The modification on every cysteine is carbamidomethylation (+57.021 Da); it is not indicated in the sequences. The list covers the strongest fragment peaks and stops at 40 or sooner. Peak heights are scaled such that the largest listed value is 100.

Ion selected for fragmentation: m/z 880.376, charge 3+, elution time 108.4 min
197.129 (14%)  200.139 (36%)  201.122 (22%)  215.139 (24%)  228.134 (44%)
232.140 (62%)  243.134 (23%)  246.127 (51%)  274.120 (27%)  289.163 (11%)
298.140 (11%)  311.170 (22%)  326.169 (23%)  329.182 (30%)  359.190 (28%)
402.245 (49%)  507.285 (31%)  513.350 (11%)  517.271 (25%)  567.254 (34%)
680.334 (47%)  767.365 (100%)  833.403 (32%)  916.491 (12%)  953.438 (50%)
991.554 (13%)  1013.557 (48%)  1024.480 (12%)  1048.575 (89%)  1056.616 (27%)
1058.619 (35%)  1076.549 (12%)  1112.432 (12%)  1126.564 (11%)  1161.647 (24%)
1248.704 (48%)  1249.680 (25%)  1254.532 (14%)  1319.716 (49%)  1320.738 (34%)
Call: ELTCPPGWEWEDDAWSYDINR [highly likely]
Modified residues: only the fixed ones
Elemental formula: C118H159N29O39S
Theoretical neutral mass: 2638.1071 Da
Explained intensity: 32%
Bond coverage: 9 of 20
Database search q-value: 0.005
Source protein: Myoferlin (MYOF, Q9NZM1)
Protein's organism: Homo sapiens
Measured neutral mass: 2638.106 Da
Termini: one end was not made by the enzyme
Residues the ladder does not order: E1-L2, T3-E11, N20-R21
Peaks accounted for: 289.163 -> y(2)+, 402.245 -> y(3)+, 517.271 -> y(4)+, 680.334 -> y(5)+, 767.365 -> y(6)+, 953.438 -> y(7)+, 1024.480 -> y(8)+, 1254.532 -> y(10)+, 243.134 -> b(2)+, 326.169 -> b(3)-H2O+, 215.139 -> a(2)+, 567.254 -> internal-PPGWE

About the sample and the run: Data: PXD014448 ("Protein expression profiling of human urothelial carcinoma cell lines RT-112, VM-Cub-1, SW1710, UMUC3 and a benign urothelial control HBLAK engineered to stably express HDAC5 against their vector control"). Sample organism: Homo sapiens. Experimental condition: strain: RT-112; material: cultured cells; genotype: HDAC5 overexpression (lentiviral); health: urothelial carcinoma; medium: DMEM GlutaMAX with 10% fetal calf serum. Digestion was done with trypsin. Spectra were acquired by HCD fragmentation; the instrument was Q Exactive.